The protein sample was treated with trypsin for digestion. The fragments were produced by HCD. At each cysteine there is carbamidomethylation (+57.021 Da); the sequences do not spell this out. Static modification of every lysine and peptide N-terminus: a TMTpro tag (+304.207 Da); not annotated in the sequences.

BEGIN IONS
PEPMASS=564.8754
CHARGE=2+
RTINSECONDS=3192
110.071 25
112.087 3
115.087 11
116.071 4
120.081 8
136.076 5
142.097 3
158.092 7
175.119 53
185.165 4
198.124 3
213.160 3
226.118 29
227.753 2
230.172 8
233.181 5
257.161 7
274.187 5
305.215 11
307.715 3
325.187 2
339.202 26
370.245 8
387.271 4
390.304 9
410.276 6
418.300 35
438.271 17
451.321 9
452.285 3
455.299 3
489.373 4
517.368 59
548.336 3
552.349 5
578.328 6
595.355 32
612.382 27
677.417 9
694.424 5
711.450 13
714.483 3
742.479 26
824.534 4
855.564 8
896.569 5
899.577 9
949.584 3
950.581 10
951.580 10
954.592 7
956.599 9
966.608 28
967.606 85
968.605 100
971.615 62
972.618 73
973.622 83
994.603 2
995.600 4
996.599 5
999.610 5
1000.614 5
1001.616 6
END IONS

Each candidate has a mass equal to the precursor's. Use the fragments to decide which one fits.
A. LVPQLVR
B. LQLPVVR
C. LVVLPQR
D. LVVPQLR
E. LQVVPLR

Answer: A
b and y ions matched to peaks: 9 for A, 5 for B, 6 for C, 6 for D and 3 for E.

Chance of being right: 95%
Interpreted peaks:
imm. R-NH3: 112.087
y1-NH3+: 158.092
y1+: 175.119
y2-NH3+: 257.161
y2+: 274.187
cleaved tag: 305.215
int(VPQ): 325.187
int(PQL): 339.202
y3-NH3+: 370.245
y3+: 387.271
a1+: 390.304
b1+: 418.300
int(VPQL): 438.271
a2+: 489.373
b2+: 517.368
y5-NH3+: 595.355
y5+: 612.382
y6-NH3+: 694.424
y6+: 711.450
a4+: 714.483
b4+: 742.479
b5+: 855.564